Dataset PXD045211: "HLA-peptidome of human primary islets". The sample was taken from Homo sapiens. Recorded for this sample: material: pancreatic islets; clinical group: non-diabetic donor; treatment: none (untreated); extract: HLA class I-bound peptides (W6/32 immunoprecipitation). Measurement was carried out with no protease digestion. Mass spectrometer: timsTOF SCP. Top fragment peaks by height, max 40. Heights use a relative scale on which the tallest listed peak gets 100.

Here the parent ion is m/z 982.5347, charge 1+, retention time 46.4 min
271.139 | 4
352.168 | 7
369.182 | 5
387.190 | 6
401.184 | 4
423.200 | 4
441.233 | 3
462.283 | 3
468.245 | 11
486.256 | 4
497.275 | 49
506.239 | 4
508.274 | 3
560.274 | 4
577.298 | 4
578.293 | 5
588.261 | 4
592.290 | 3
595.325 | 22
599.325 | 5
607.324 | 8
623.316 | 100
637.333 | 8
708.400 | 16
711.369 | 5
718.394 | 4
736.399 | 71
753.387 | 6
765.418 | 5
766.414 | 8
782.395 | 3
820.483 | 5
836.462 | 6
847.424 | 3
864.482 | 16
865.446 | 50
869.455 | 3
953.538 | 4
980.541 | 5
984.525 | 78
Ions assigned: 497.28 -> y4 | 711.37 -> y6 | 782.40 -> y7 | 387.19 -> b4 | 486.26 -> b5 | 623.32 -> b6 | 736.40 -> b7 | 865.45 -> b8 | 369.18 -> b4-H2O | 468.25 -> b5-H2O | 718.39 -> b7-H2O | 847.42 -> b8-H2O | 595.33 -> a6 | 708.40 -> a7 | 352.17 -> int(DVH) | 423.20 -> int(ADVH)
Top candidate: SLADVHIEV
How sure: 99%
Mods: none
Elemental formula: C43H71N11O15
Monoisotopic mass: 981.5131 Da
Error: +14.6 ppm
Explained intensity: 64%
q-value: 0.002
Source protein: TATA-binding protein-associated factor 172 (BTAF1, O14981)
Position in protein: 784-792
Residues whose order the peaks leave open: S1-L2